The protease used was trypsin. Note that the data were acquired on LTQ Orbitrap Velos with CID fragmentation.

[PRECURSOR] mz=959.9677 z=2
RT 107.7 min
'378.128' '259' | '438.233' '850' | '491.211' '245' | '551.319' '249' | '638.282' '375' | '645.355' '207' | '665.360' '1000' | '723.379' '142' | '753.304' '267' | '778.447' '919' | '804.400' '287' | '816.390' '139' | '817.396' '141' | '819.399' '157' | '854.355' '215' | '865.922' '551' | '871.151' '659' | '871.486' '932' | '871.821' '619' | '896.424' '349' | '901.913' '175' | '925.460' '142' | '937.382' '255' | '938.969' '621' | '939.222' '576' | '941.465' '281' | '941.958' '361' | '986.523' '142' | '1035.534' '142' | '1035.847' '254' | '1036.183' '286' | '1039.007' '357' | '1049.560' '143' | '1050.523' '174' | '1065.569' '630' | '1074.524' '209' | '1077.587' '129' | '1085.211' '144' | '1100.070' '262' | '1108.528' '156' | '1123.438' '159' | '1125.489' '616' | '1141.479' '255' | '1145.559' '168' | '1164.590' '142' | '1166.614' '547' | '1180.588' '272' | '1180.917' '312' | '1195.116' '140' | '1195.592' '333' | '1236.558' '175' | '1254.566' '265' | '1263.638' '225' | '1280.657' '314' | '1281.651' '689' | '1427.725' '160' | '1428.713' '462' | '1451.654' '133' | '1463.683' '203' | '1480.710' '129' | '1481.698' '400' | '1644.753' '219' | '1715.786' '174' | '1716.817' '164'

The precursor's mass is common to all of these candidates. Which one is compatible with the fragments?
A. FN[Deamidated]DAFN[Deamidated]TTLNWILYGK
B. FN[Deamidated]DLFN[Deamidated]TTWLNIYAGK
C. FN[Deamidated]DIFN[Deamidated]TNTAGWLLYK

B, FN[Deamidated]DLFN[Deamidated]TTWLNIYAGK. Number of matched b and y ions: 2 for A, 18 for B and 9 for C.

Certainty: 95%
Peak identities:
438.233,y4
551.319,y5 +I
665.360,y6 +N
778.447,y7 +L
1065.569,y9 +TW
1166.614,y10 +T
1281.651,y11 +N[Deamidated]
1428.713,y12 +F
378.128,b3 +FN[Deamidated]D
491.211,b4 +L
638.282,b5 +F
753.304,b6 +N[Deamidated]
854.355,b7 +T
1141.479,b9 +TW
1254.566,b10 +L
1481.698,b12 +NI
1644.753,b13 +Y
1715.786,b14 +A
1263.638,y11-H2O
937.382,b8-H2O
1236.558,b10-H2O
1463.683,b12-H2O